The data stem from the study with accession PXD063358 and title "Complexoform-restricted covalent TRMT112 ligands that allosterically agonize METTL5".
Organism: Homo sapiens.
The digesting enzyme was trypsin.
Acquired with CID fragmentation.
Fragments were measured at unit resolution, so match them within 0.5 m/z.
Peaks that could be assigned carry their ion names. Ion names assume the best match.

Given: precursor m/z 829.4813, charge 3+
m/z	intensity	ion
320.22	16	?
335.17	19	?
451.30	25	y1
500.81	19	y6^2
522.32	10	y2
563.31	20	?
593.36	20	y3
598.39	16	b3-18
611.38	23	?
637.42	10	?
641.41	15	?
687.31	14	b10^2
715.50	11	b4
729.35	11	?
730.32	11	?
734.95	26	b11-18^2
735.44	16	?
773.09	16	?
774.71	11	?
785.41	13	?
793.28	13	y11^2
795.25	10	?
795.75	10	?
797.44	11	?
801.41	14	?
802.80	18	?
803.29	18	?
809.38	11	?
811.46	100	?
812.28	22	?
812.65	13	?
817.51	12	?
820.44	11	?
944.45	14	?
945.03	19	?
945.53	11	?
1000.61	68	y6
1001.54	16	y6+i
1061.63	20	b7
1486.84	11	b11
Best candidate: [+304.2071]-VLVVSVC[+57.0215]PQSLPYFAAK[+304.2071] (99%)
PTMs: a TMTpro tag on the N-terminus, carbamidomethylation on C7 and a TMTpro tag on K17
Precursor error: -1.7 ppm
Bond coverage: 8 of 16
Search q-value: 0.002
From protein: Nuclear prelamin A recognition factor (NARF, Q9UHQ1)
Taxon: Homo sapiens
Neutral mass: 2485.422 Da
Residues the ladder does not order: V1-V4, S5-V6, P8-S10, P12-F14